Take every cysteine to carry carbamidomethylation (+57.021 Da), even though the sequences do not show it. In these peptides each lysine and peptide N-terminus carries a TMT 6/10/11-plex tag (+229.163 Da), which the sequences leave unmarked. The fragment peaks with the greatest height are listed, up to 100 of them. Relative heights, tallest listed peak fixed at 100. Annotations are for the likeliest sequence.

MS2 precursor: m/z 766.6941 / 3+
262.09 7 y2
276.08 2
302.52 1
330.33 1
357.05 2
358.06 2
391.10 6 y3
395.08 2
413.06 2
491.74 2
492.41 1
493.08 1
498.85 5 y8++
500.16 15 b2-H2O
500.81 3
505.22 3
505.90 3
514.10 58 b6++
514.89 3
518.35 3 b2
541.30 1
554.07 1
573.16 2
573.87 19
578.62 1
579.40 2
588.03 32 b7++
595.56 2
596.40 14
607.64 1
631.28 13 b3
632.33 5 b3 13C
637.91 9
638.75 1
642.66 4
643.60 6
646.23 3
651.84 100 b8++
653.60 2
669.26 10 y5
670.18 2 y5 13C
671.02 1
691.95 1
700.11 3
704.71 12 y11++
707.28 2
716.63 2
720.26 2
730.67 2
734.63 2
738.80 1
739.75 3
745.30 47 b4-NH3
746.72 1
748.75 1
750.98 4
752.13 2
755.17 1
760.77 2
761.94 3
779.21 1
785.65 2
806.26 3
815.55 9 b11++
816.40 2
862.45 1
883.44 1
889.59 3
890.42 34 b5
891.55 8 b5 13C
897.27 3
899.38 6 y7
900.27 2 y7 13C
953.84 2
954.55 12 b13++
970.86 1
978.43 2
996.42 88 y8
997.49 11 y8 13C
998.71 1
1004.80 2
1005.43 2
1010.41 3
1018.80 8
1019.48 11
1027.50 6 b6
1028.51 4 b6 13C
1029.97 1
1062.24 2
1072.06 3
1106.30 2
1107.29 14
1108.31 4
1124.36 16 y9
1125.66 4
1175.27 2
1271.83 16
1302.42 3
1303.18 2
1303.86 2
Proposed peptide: QCIMQHFQPMVYDESR
How sure: almost certain, 99%
Formula: C96[13C]4H153N26[15N]O29S3; Theoretical neutral mass: 2297.0594 Da; Precursor error: +0.5 ppm; Share of listed intensity explained: 69%; Backbone bonds with an ion: 10 of 15; Protein match: Partitioning protein REP1 (REP1, P03871); Observed mass: 2297.060 Da; Stretches of unproven order: Q1-C2, M4-Q5, M10-V11, Y12-D13, S15-R16

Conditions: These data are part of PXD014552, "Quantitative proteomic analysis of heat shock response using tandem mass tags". Sample origin: Saccharomyces cerevisiae. Yeast proteome changes during the heat shock response were quantified with TMT 2-plex labelling to assess the precision of peptide-level quantitation using multinotch MS3. Each labelled mix combines two conditions, was fractionated by basic-pH reversed-phase chromatography, and was analysed as a series of fractions; three such experiments were run. Sample details: run type: fraction series; method: TMT 2-plex, multinotch SPS-MS3, Orbitrap Fusion; fraction: super-fraction 8. MS2 resolution: low (0.5 m/z tolerance).